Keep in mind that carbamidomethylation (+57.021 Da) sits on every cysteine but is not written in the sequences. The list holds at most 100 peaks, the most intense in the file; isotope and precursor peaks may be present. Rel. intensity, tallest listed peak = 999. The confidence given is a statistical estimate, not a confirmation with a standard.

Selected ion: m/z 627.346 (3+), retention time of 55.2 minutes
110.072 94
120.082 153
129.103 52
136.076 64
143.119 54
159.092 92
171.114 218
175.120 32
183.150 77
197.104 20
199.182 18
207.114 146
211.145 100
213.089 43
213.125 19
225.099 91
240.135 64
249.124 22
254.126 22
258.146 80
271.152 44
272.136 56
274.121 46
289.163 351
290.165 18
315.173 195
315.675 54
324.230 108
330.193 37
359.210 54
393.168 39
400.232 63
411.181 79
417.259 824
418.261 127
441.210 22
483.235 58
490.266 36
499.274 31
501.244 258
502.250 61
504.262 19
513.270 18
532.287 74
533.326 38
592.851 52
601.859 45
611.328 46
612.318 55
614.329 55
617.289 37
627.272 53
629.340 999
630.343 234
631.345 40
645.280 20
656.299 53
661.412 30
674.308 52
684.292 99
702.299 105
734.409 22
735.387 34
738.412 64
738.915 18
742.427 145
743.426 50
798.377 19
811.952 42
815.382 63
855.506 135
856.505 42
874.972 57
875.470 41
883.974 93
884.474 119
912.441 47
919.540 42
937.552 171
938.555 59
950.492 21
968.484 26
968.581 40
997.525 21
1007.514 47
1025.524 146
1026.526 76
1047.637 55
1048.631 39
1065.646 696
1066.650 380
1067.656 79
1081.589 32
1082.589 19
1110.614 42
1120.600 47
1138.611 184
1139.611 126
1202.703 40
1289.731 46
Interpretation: IGSFWSHPLLIPDNRK
Match confidence: near certain
Competing matches: -
Chemical formula: C88H134N24O22
Monoisotopic mass: 1879.0105 Da
Matched intensity: 76%
Observed mass: 1879.016 Da
Peak labels: imm(H) at 110.072; imm(F) at 120.082; y1-H2O at 129.103; a2 at 143.119; imm(W) at 159.092; b2 at 171.114; internal PL-CO at 183.150; internal SH-CO at 197.104; internal PL at 211.145; internal PD at 213.089; internal SH at 225.099; b3-H2O at 240.135; b3 at 258.146; internal NR at 271.152; internal WS at 274.121; y5++ at 315.173; y5++ iso1 at 315.675; internal PLL at 324.230; internal WSH-H2O at 393.168; y3-NH3 at 400.232; internal WSH at 411.181; y3 at 417.259; y3 iso1 at 418.261; internal PDNR at 483.235; b9-H2O++ at 504.262; b9++ at 513.270; y4 at 532.287; y9++ at 533.326; y10-H2O++ at 592.851; y10++ at 601.859; y5-H2O at 611.328; y5-NH3 at 612.318; y5 at 629.340; y5 iso1 at 630.343; y5 iso2 at 631.345; y12++ at 738.412; y12++ iso1 at 738.915; y6 at 742.427; y6 iso1 at 743.426; y13++ at 811.952; b7 at 815.382; y7 at 855.506; y7 iso1 at 856.505; y15-H2O++ at 874.972; y15-H2O++ iso1 at 875.470; y15++ at 883.974; y15++ iso1 at 884.474; b8 at 912.441; a9 at 997.525; b9-H2O at 1007.514; b9 at 1025.524; b9 iso1 at 1026.526; y9-H2O at 1047.637; y9 at 1065.646; y9 iso1 at 1066.650; y9 iso2 at 1067.656; a10 at 1110.614; b10-H2O at 1120.600; b10 at 1138.611; b10 iso1 at 1139.611; y10 at 1202.703; y11 at 1289.731

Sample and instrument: Sample source (organism): Homo sapiens. MS/MS fragmentation: HCD.